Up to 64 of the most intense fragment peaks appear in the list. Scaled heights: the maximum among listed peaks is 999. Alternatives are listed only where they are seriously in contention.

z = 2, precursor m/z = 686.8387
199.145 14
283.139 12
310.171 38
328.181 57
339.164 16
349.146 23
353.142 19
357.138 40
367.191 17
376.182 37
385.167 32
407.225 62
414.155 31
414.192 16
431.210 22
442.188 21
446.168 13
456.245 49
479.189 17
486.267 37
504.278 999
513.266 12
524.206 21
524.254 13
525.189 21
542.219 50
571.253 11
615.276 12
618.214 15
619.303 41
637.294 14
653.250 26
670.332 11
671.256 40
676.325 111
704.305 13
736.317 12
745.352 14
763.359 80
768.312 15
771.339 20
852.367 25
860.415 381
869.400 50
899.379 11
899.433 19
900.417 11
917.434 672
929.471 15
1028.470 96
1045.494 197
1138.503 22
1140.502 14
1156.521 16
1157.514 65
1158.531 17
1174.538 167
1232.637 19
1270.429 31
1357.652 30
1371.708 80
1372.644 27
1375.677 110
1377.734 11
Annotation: 199.145 [b2]; 283.139 [internal-QGP]; 310.171 [y2]; 328.181 [b3]; 357.138 [internal-PSGD]; 407.225 [y3]; 456.245 [b4]; 486.267 [y4-H2O]; 504.278 [y4]; 513.266 [b5]; 619.303 [y5]; 637.294 [y12^2]; 676.325 [y6]; 745.352 [y7-H2O]; 763.359 [y7]; 852.367 [b9-NH3]; 860.415 [y8]; 869.400 [b9]; 899.433 [y9-H2O]; 900.417 [y9-NH3]; 917.434 [y9]; 1028.470 [y10-NH3]; 1045.494 [y10]; 1156.521 [y11-H2O]; 1157.514 [y11-NH3]; 1174.538 [y11]
Proposed peptides: {"VVEQGPSGDPPYK": 0.99}
Mods: none | Molecular formula: C61H93N15O21 | Calculated monoisotopic mass: 1371.6670 Da | Precursor mass error: -3.1 ppm | Cleavages seen: 11 of 12 | From protein: Mucin-2 (Muc5b, E9Q5I3) | Taxon: Mus musculus

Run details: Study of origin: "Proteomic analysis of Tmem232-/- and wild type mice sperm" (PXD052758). Biological source: Mus musculus. The digesting enzyme was trypsin. Spectra from timsTOF Pro. Multiply charged fragments may be listed at their singly charged m/z, since the data were charge-deconvoluted.